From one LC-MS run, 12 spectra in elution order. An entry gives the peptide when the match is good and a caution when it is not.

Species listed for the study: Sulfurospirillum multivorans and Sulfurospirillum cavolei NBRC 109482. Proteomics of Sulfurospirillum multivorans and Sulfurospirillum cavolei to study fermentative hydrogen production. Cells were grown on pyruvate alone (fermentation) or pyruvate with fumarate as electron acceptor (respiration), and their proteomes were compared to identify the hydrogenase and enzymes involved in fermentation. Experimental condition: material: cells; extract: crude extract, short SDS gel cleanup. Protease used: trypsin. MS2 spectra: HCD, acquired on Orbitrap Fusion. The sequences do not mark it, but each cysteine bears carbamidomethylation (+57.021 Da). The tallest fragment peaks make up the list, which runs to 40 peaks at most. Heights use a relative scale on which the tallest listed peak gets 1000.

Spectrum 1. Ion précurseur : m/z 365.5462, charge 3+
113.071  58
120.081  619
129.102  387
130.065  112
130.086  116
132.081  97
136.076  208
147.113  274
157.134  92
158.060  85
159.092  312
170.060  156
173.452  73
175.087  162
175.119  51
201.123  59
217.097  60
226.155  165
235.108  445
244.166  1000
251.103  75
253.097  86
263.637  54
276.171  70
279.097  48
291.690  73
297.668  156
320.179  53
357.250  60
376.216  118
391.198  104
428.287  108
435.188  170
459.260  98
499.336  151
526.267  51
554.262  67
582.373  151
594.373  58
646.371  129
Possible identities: {"FKDYIAIPK": "99%"}
Elemental formula: C54H83N11O13
Precursor error: -0.4 ppm
Bond coverage: 7 of 8
Marked peaks: 120.081 -> F immonium; 129.102 -> y1-H2O; 130.086 -> y1-NH3; 136.076 -> Y immonium; 147.113 -> y1; 226.155 -> y2-H2O; 244.166 -> y2; 251.103 -> internal-DY-CO; 276.171 -> b2; 279.097 -> internal-DY; 357.250 -> y3; 391.198 -> b3; 428.287 -> y4; 526.267 -> a4; 554.262 -> b4

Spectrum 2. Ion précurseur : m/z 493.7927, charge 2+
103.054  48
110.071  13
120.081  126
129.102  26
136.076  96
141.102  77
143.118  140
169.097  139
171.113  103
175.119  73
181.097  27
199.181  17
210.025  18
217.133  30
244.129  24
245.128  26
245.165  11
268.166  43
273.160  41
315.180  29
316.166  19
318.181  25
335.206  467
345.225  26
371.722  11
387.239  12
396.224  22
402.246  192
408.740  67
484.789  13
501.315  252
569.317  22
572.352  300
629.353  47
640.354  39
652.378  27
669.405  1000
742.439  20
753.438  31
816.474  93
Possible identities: {"GLFPAVGAVR": "99%"}
Elemental formula: C46H75N13O11
Precursor error: -0.1 ppm
Bond coverage: 7 of 9
Taxon: Sulfurospirillum multivorans
Marked peaks: 120.081 -> F immonium; 141.102 -> internal-PA-CO; 143.118 -> a2; 169.097 -> internal-PA; 171.113 -> b2; 175.119 -> y1; 217.133 -> internal-FP-CO; 245.128 -> internal-FP; 268.166 -> internal-PAV; 316.166 -> internal-FPA; 318.181 -> b3; 335.206 -> y7^2; 345.225 -> y3; 396.224 -> internal-PAVGA; 402.246 -> y4; 408.740 -> y8^2; 484.789 -> p-H2O^2; 501.315 -> y5; 572.352 -> y6; 652.378 -> y7-NH3; 669.405 -> y7; 816.474 -> y8

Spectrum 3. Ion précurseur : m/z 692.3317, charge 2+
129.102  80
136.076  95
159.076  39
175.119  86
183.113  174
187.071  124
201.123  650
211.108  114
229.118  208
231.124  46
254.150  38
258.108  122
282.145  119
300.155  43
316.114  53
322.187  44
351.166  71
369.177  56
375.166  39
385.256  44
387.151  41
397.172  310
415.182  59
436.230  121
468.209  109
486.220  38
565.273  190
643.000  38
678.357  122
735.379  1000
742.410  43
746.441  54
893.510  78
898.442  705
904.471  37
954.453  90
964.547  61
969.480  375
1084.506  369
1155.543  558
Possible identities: {"EVADAYGLENFR": "99%"}
Elemental formula: C61H90N16O21
Precursor error: +1.6 ppm
Bond coverage: 10 of 11
Marked peaks: 136.076 -> Y immonium; 159.076 -> internal-AD-CO; 175.119 -> y1; 187.071 -> internal-AD; 201.123 -> a2; 211.108 -> b2-H2O; 229.118 -> b2; 258.108 -> internal-ADA; 282.145 -> b3-H2O; 300.155 -> b3; 322.187 -> y2; 397.172 -> b4-H2O; 415.182 -> b4; 436.230 -> y3; 468.209 -> b5-H2O; 486.220 -> b5; 565.273 -> y4; 678.357 -> y5; 735.379 -> y6; 898.442 -> y7; 969.480 -> y8; 1084.506 -> y9; 1155.543 -> y10

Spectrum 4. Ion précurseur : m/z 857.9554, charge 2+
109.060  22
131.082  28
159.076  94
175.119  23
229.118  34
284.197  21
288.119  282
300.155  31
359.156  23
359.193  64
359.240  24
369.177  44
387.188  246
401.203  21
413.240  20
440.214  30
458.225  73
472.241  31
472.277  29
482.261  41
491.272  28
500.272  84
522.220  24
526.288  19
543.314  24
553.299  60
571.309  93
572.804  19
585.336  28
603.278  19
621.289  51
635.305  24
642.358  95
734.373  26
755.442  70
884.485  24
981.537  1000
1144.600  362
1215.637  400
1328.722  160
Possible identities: {"SAEVIAYPELGPEAIR": "99%"}
Elemental formula: C77H123N19O25
Precursor error: +1.5 ppm
Bond coverage: 12 of 15
Taxon: Sulfurospirillum multivorans
Marked peaks: 131.082 -> a2; 159.076 -> b2; 175.119 -> y1; 229.118 -> internal-EV; 284.197 -> internal-VIA; 288.119 -> b3; 300.155 -> internal-AEV; 359.193 -> a4; 359.240 -> y3; 369.177 -> b4-H2O; 387.188 -> b4; 413.240 -> internal-AEVI; 472.277 -> a5; 482.261 -> b5-H2O; 491.272 -> y9^2; 500.272 -> b5; 543.314 -> a6; 553.299 -> b6-H2O; 571.309 -> b6; 572.804 -> y10^2; 585.336 -> y5; 642.358 -> y6; 734.373 -> b7; 755.442 -> y7; 884.485 -> y8; 981.537 -> y9; 1144.600 -> y10; 1215.637 -> y11; 1328.722 -> y12

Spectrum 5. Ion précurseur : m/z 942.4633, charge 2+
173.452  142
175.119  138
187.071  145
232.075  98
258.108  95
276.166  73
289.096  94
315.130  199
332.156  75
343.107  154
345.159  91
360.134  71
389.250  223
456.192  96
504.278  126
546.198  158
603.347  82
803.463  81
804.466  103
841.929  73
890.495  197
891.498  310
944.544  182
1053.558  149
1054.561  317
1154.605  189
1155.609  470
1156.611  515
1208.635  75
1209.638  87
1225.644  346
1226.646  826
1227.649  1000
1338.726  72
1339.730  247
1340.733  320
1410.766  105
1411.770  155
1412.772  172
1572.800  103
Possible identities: {"GEQCAIATYSSIVDLTR": "99%"}
Elemental formula: C79H130N22O29S
Precursor error: +1.4 ppm
Bond coverage: 13 of 16
Taxon: Sulfurospirillum multivorans
Marked peaks: 175.119 -> y1; 187.071 -> b2; 276.166 -> y2; 315.130 -> b3; 345.159 -> internal-CAI; 360.134 -> internal-QCA; 389.250 -> y3; 504.278 -> y4; 546.198 -> b5; 603.347 -> y5; 803.463 -> y7; 890.495 -> y8; 1053.558 -> y9; 1154.605 -> y10; 1225.644 -> y11; 1338.726 -> y12

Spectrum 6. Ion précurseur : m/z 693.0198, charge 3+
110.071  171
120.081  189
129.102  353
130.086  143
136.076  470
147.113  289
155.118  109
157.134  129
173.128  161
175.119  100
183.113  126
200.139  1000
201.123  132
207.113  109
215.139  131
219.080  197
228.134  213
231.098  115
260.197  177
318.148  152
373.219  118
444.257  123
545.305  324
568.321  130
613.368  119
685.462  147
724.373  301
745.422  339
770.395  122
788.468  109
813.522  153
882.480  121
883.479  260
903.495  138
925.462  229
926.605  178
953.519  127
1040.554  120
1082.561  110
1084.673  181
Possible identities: {"SMVVSSLDGLDEVSITAPTR": "90%"}
Elemental formula: C87H149N23O33S
Precursor error: -1.6 ppm
Bond coverage: 7 of 19
Taxon: Sulfurospirillum multivorans
Marked peaks: 175.119 -> y1; 219.080 -> b2; 318.148 -> b3; 373.219 -> y3; 444.257 -> y4; 545.305 -> y5; 745.422 -> y7

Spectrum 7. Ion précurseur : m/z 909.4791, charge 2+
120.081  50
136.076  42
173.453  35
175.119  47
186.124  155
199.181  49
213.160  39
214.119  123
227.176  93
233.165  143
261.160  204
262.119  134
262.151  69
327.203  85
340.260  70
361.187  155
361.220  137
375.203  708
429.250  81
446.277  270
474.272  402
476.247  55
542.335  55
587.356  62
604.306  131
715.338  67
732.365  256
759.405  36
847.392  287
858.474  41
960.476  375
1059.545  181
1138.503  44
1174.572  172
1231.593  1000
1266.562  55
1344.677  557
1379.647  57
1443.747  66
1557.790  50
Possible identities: {"IFNVIGDVIDQGADVSR": "90%"}
Elemental formula: C79H128N22O27
Precursor error: +6.4 ppm
Bond coverage: 14 of 16
Taxon: Sulfurospirillum multivorans
Marked peaks: 120.081 -> F immonium; 175.119 -> y1; 186.124 -> internal-NV-CO; 213.160 -> internal-VI; 214.119 -> internal-NV; 233.165 -> a2; 261.160 -> b2; 262.119 -> internal-FN; 262.151 -> y2; 327.203 -> internal-NVI; 361.187 -> internal-FNV; 361.220 -> y3; 375.203 -> b3; 446.277 -> a4; 474.272 -> b4; 476.247 -> y4; 587.356 -> b5; 604.306 -> y6; 715.338 -> y7-NH3; 732.365 -> y7; 759.405 -> b7; 847.392 -> y8; 858.474 -> b8; 960.476 -> y9; 1059.545 -> y10; 1174.572 -> y11; 1231.593 -> y12; 1344.677 -> y13; 1443.747 -> y14; 1557.790 -> y15

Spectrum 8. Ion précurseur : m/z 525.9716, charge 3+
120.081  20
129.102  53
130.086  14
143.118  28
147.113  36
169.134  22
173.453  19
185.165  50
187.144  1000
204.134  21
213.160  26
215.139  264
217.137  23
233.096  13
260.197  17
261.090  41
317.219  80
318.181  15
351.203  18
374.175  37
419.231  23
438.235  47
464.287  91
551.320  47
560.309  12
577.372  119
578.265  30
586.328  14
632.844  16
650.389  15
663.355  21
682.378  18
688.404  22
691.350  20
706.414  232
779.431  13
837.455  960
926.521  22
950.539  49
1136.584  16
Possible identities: {"VLVKDLEEVLSFGK": "90%"}
Elemental formula: C73H122N16O22
Precursor error: +0.6 ppm
Bond coverage: 10 of 13
Taxon: Sulfurospirillum multivorans
Marked peaks: 120.081 -> F immonium; 129.102 -> y1-H2O; 130.086 -> y1-NH3; 147.113 -> y1; 185.165 -> a2; 204.134 -> y2; 213.160 -> b2; 351.203 -> y3; 438.235 -> y4; 551.320 -> y5; 632.844 -> y11^2; 650.389 -> y6; 682.378 -> y12^2; 779.431 -> y7; 926.521 -> b8; 1136.584 -> y10
Probably mixed in: TLMELFGLK [z=2] - 215.139 -> b2; 260.197 -> y2; 317.219 -> y3; 464.287 -> y4; 577.372 -> y5; 706.414 -> y6; 837.455 -> y7; 950.539 -> y8

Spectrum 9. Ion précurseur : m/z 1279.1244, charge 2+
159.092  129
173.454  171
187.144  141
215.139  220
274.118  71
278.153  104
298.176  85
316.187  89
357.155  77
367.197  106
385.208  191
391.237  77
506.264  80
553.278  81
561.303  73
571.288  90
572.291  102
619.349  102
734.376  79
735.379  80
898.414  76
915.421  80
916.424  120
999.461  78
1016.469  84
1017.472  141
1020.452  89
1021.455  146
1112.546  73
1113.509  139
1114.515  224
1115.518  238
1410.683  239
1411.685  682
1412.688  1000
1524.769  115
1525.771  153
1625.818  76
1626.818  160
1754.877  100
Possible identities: {"TLTSWSEGATLPTVSYEDLDIMK": "90%"}
Elemental formula: C113H177N25O40S
Precursor error: +1.5 ppm
Bond coverage: 9 of 22
Taxon: Sulfurospirillum multivorans
Marked peaks: 159.092 -> W immonium; 187.144 -> a2; 215.139 -> b2; 278.153 -> y2; 298.176 -> b3-H2O; 316.187 -> b3; 385.208 -> b4-H2O; 391.237 -> y3; 506.264 -> y4; 571.288 -> b5-H2O; 619.349 -> y5; 734.376 -> y6; 915.421 -> b9-H2O; 1016.469 -> b10-H2O; 1113.509 -> y9; 1410.683 -> y12

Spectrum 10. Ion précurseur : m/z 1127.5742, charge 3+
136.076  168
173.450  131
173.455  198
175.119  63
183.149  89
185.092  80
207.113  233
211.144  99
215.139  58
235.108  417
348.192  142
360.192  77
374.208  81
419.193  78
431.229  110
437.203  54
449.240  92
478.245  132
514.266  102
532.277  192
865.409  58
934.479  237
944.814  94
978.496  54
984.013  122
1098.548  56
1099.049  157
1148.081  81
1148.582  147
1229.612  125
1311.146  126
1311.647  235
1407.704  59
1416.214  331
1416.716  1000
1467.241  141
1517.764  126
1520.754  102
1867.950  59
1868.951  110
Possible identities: {"AYITTPIYYVNDVPHIGHAYTTIIADTMAR": "90%"}
Elemental formula: C155H234N38O45S
Precursor error: +2.9 ppm
Bond coverage: 13 of 29
Marked peaks: 136.076 -> Y immonium; 175.119 -> y1; 183.149 -> internal-PI-CO; 207.113 -> a2; 211.144 -> internal-PI; 215.139 -> internal-IT; 235.108 -> b2; 348.192 -> b3; 374.208 -> internal-PIY; 431.229 -> b4-H2O; 437.203 -> internal-AYTT; 449.240 -> b4; 478.245 -> y4; 532.277 -> b5-H2O; 934.479 -> y17^2; 984.013 -> y18^2; 1098.548 -> y20^2; 1148.081 -> y21^2; 1148.582 -> y21^2 M+1; 1229.612 -> y22^2; 1311.146 -> y23^2; 1311.647 -> y23^2 M+1; 1407.704 -> y25-NH3^2; 1416.214 -> y25^2; 1416.716 -> y25^2 M+1; 1520.754 -> y14; 1867.950 -> y17; 1868.951 -> y17 M+1

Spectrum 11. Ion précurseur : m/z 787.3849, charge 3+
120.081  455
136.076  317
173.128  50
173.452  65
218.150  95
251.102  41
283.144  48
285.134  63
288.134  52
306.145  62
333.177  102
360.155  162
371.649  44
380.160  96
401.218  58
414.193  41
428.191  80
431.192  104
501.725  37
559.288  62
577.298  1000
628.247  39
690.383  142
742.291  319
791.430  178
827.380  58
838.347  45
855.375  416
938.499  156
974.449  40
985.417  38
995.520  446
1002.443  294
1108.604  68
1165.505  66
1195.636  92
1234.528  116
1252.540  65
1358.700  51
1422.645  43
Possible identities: {"FHGGDNNLFYSLGFTIPFDAK": "99%"}
Elemental formula: C112H154N26O31
Precursor error: +2.3 ppm
Bond coverage: 14 of 20
Taxon: Sulfurospirillum multivorans
Marked peaks: 120.081 -> F immonium; 136.076 -> Y immonium; 218.150 -> y2; 251.102 -> internal-YS; 285.134 -> b2; 288.134 -> internal-GFT-H2O; 306.145 -> internal-GFT; 333.177 -> y3; 360.155 -> internal-PFD; 371.649 -> b7^2; 428.191 -> b8^2; 431.192 -> internal-PFDA; 501.725 -> b9^2; 559.288 -> y5-H2O; 577.298 -> y5; 628.247 -> b6; 690.383 -> y6; 742.291 -> b7; 791.430 -> y7; 827.380 -> a8; 838.347 -> b8-NH3; 855.375 -> b8; 938.499 -> y8; 974.449 -> a9; 985.417 -> b9-NH3; 995.520 -> y9; 1002.443 -> b9; 1108.604 -> y10; 1165.505 -> b10; 1195.636 -> y11; 1234.528 -> b11-H2O; 1252.540 -> b11; 1358.700 -> y12; 1422.645 -> b13

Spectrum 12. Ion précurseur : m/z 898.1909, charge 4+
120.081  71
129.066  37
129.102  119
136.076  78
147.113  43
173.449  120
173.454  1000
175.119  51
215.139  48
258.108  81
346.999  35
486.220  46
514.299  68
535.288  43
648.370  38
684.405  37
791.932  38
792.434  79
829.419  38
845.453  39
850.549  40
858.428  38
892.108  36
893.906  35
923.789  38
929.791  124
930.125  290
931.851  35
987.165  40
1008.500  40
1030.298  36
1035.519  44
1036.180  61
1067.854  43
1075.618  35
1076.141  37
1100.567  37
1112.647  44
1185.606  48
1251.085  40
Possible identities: {"AGELDFGISQSDTAYQAFKGEGKFEGTAAVPELR": "60%"}
Marked peaks: 120.081 -> F immonium; 129.066 -> b2; 136.076 -> Y immonium; 175.119 -> y1; 258.108 -> b3; 486.220 -> b5; 514.299 -> y4; 684.405 -> y6; 929.791 -> y26^3; 930.125 -> y26^3 M+1; 1035.519 -> y29^3; 1185.606 -> y22^2